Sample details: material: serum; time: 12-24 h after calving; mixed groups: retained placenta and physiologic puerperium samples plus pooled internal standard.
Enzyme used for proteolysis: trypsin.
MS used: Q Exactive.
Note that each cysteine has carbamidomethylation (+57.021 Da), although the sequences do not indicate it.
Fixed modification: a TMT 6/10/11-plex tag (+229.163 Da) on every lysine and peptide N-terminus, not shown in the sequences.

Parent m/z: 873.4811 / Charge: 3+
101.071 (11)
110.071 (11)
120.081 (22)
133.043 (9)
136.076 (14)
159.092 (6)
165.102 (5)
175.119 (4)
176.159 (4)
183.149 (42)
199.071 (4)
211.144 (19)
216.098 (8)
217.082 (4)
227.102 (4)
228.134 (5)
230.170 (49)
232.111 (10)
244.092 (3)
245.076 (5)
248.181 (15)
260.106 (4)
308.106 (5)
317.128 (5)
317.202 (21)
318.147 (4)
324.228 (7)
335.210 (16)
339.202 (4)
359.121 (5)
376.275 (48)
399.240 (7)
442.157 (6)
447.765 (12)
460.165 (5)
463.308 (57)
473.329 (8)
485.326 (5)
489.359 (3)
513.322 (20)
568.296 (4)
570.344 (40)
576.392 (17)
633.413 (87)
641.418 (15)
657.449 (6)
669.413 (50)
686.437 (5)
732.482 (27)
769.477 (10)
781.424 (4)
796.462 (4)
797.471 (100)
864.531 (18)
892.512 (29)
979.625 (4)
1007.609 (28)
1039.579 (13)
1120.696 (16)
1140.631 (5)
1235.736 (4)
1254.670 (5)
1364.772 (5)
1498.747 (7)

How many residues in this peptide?
20 amino acid residues.

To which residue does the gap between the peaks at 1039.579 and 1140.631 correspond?
The two peaks differ by 101.052; this matches threonine (T), residue mass 101.048.

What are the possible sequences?
SPVGVQPILN(+0.98)ENTFCVGLSK
Reliability: 0.98
Alternatives: nothing close

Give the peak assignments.
y1+ (376.28) | y2+ (463.31) | y3+ (576.39) | y4+ (633.41) | y5+ (732.48) | y6+ (892.51) | y7+ (1039.58) | y8+ (1140.63) | y9+ (1254.67) | y11+ (1498.75) | b1+ (317.20) | b3+ (513.32) | b4+ (570.34) | b5+ (669.41) | b6+ (797.47) | b8+ (1007.61) | b9+ (1120.70) | b11+ (1364.77) | a3+ (485.33) | a5+ (641.42) | a6+ (769.48) | internal PI-CO (183.15) | internal PI (211.14) | internal NT (216.10) | internal N(+0.98)E-CO (217.08) | internal VQ (228.13) | internal CV-CO (232.11) | internal EN (244.09) | internal N(+0.98)E (245.08) | internal CV (260.11) | internal FC (308.11) | internal CVG (317.13) | internal PIL (324.23) | internal QPI (339.20) | internal N(+0.98)EN (359.12) | internal N(+0.98)ENT (460.17) | internal PILN(+0.98)E (568.30) | Q immonium (101.07) | F immonium (120.08) | C(cam) immonium (133.04) | whole tag (230.17)

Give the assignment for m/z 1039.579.
m/z 1039.579 is assigned as y7+, that is, the last 7 residues (FCVGLSK), charge 1+.

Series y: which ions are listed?
y1, y2, y3, y4, y5, y6, y7, y8, y9 and y11.

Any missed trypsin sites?
None.